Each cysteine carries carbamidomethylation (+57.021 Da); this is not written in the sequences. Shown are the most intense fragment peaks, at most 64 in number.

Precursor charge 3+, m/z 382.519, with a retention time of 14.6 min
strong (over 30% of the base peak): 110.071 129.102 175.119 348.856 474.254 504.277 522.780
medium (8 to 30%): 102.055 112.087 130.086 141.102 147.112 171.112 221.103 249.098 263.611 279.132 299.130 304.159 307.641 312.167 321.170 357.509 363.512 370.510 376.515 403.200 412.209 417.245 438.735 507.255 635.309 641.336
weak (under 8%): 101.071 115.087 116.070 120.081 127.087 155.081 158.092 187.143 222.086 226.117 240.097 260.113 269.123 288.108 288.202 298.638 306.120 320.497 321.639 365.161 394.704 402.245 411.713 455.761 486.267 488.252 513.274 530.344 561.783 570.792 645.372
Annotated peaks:
175.12,y1+ +R
304.16,y2+ +E
417.25,y3+ +L
504.28,y4+ +S
641.34,y5+ +H
321.17,y5++
363.51,y9+++
306.12,b3+ +GQ(-nh3)H
321.64,b6++ +QAH
365.16,b7++ +S
158.09,y1-NH3+
486.27,y4-H2O+
312.17,y5-H2O++
411.71,y7-H2O++
412.21,y7-NH3++
288.11,b3-H2O+
376.52,precursor-H2O+++
101.07,imm. Q
102.06,imm. E
110.07,imm. H
112.09,imm. R-NH3
Match: GQ(-nh3)HQAHSLER
Confidence in the match: 55%
Close rivals: GQHQ(-nh3)AHSLER (15%)
Positional isomers that this scan does not fully resolve.
Precursor neutral mass: 1144.535 Da

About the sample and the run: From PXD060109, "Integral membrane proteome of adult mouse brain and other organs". The sample comes from Mus musculus. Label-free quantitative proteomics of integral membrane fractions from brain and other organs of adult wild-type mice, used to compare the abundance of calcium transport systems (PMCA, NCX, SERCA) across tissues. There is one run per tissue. Experimental condition: genotype: wild type; material: forebrain; extract: integral membrane fraction (carbonate-extracted); time: adult. The proteins were cleaved with trypsin.